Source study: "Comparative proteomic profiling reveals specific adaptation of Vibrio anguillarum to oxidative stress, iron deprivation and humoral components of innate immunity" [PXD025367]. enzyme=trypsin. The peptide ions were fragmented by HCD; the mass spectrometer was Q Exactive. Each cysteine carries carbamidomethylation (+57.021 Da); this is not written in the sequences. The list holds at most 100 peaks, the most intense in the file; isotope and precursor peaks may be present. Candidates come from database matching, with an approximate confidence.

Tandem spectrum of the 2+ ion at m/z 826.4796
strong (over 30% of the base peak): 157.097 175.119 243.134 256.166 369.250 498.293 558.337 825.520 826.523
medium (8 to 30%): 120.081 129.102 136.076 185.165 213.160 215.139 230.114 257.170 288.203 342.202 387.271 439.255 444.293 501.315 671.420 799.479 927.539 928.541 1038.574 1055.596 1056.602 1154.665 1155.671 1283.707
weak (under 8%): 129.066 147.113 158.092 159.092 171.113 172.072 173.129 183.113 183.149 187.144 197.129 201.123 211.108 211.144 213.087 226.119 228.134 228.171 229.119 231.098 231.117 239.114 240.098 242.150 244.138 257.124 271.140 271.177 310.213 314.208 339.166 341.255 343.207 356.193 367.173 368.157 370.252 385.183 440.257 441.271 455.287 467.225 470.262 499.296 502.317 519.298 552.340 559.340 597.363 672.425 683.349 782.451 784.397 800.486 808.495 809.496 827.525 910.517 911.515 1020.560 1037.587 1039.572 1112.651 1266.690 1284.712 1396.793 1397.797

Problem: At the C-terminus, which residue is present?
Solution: That is arginine (R).

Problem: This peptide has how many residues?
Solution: Residue count: 15.

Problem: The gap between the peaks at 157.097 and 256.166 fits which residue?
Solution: The gap comes to 99.069. The residue that fits is valine (V), residue mass 99.068.

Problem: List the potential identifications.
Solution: (carb)-LVLEVQQQLGGGVIR, good

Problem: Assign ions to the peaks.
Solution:
| m/z | ion |
|---|---|
| 175.119 | y1 |
| 288.203 | y2 |
| 387.271 | y3 |
| 444.293 | y4 |
| 501.315 | y5 |
| 558.337 | y6 |
| 671.420 | y7 |
| 799.479 | y8 |
| 927.539 | y9 |
| 1055.596 | y10 |
| 1154.665 | y11 |
| 1283.707 | y12 |
| 1396.793 | y13 |
| 157.097 | b1 |
| 256.166 | b2 |
| 369.250 | b3 |
| 498.293 | b4 |
| 597.363 | b5 |
| 158.092 | y1-NH3 |
| 271.177 | y2-NH3 |
| 782.451 | y8-NH3 |
| 910.517 | y9-NH3 |
| 1038.574 | y10-NH3 |
| 1266.690 | y12-NH3 |
| 129.102 | a1 |
| 228.171 | a2 |
| 341.255 | a3 |
| 171.113 | int(LG) |
| 172.072 | int(GGG) |
| 185.165 | int(VL-CO) |
| 201.123 | int(EV-CO) |
| 211.108 | int(EV-H2O) |
| 213.160 | int(VL) |
| 215.139 | int(LE-CO) |
| 228.134 | int(VQ) |
| 229.119 | int(EV) |
| 242.150 | int(QL) |
| 243.134 | int(LE) |
| 257.124 | int(QQ) |
| 271.140 | int(GGGV) |
| 342.202 | int(VLE) |
| 356.193 | int(VQQ) |
| 385.183 | int(QQQ) |
| 441.271 | int(VLEV) |
| 470.262 | int(LEVQ) |
| 244.138 | int(LE) iso1 |
| 257.170 | b2 iso1 |
| 343.207 | int(VLE) iso1 |
| 370.252 | b3 iso1 |
| 499.296 | b4 iso1 |
| 502.317 | y5 iso1 |
| 559.340 | y6 iso1 |
| 672.425 | y7 iso1 |
| 800.486 | y8 iso1 |
| 911.515 | y9-NH3 iso1 |
| 928.541 | y9 iso1 |
| 1039.572 | y10-NH3 iso1 |
| 1056.602 | y10 iso1 |
| 1155.671 | y11 iso1 |
| 1284.712 | y12 iso1 |
| 1397.797 | y13 iso1 |

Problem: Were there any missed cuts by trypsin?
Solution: None.